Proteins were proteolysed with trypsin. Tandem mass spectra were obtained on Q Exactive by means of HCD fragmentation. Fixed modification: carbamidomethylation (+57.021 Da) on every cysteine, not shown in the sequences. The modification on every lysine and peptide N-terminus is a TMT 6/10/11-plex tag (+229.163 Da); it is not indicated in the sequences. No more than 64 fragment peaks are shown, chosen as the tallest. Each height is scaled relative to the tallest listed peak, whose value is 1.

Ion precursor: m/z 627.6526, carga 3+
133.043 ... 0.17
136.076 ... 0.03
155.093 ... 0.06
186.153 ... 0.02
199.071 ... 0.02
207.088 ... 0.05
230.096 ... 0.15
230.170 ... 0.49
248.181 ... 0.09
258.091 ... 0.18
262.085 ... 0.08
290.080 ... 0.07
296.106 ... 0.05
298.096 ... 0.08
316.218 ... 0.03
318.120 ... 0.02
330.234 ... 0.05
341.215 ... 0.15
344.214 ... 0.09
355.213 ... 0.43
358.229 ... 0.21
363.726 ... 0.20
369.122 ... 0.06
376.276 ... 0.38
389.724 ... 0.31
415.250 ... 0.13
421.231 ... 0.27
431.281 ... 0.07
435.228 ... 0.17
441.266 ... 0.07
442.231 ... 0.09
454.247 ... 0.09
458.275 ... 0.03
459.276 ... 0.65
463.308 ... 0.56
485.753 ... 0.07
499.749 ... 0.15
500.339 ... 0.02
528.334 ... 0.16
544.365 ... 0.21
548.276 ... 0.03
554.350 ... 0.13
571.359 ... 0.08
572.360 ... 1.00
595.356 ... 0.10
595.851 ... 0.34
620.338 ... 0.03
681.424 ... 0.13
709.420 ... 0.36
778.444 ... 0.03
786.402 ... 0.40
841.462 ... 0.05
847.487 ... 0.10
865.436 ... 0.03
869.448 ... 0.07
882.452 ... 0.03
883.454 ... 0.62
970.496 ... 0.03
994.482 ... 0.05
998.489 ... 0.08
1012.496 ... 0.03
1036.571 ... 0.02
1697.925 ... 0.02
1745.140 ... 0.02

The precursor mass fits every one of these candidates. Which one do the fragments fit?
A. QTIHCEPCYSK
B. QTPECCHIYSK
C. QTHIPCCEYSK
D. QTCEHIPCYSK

It's A: QTIHCEPCYSK. How many b and y ions match? 16 for A, 4 for B, 6 for C and 10 for D.

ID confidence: 99%
Marked peaks:
immonium C(cam)	133.043
immonium Y	136.076
internal-PC-28	230.096
intact tag	230.170
internal-PC	258.091
internal-CE-28	262.085
internal-CE	290.080
internal-HC	298.096
a1	330.234
b4(2+)	355.213
b1	358.229
y1	376.276
a2	431.281
b5(2+)	435.228
b2-18	441.266
y5(2+)	442.231
b2	459.276
y2	463.308
b6(2+)	499.749
a3	544.365
b7(2+)	548.276
b3-18	554.350
b3	572.360
a4	681.424
b4	709.420
y4	786.402
y5-18	865.436
b5	869.448
y5	883.454
a6	970.496
y6-18	994.482
b6	998.489
y6	1012.496